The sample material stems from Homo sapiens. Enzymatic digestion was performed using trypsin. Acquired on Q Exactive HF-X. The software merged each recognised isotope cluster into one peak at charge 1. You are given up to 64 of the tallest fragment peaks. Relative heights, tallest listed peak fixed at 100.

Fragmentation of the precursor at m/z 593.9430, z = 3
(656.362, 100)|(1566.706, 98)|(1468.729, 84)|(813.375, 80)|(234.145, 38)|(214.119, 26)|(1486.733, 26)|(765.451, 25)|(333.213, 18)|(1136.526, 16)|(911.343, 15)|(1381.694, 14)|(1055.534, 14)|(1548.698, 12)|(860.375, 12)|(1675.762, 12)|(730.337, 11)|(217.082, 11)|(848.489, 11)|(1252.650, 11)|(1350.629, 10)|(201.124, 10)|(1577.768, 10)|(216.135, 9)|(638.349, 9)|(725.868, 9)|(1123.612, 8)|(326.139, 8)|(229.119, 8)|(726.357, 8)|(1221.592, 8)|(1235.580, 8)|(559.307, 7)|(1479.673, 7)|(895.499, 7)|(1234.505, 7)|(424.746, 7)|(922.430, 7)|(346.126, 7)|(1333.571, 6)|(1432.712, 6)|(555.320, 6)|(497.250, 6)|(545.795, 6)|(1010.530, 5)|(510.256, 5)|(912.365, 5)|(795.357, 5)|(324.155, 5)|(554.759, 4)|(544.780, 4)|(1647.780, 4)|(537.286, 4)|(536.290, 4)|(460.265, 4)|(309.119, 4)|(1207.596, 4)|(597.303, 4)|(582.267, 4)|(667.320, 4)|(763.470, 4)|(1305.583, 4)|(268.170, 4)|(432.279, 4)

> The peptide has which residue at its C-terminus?
That is lysine (K).

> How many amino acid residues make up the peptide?
15 residues long.

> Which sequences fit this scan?
NVSEELDRT(ph)PPEVSK (prob. 99%)

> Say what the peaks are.
* 201.124 = internal LD-CO
* 214.119 = b2
* 216.135 = y2-H2O
* 217.082 = internal SE
* 229.119 = internal LD
* 234.145 = y2
* 324.155 = internal PPE
* 333.213 = y3
* 346.126 = internal SEE
* 510.256 = internal PPEVS
* 554.759 = y9++
* 559.307 = y5
* 638.349 = y6-H2O
* 656.362 = y6
* 895.499 = y8-H3PO4
* 1010.530 = y9-H3PO4
* 1123.612 = y10-H3PO4
* 1221.592 = y10
* 1252.650 = y11-H3PO4
* 1350.629 = y11
* 1381.694 = y12-H3PO4
* 1468.729 = y13-H3PO4
* 1479.673 = y12
* 1548.698 = y13-H2O
* 1566.706 = y13
* 1647.780 = y14-H2O

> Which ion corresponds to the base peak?
m/z 656.362 is labelled y6, which refers to the last 6 residues (PPEVSK), charge 1+.

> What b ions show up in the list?
b2.

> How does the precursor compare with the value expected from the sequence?
Calculated m/z 593.9435 implies an error of -0.9 ppm.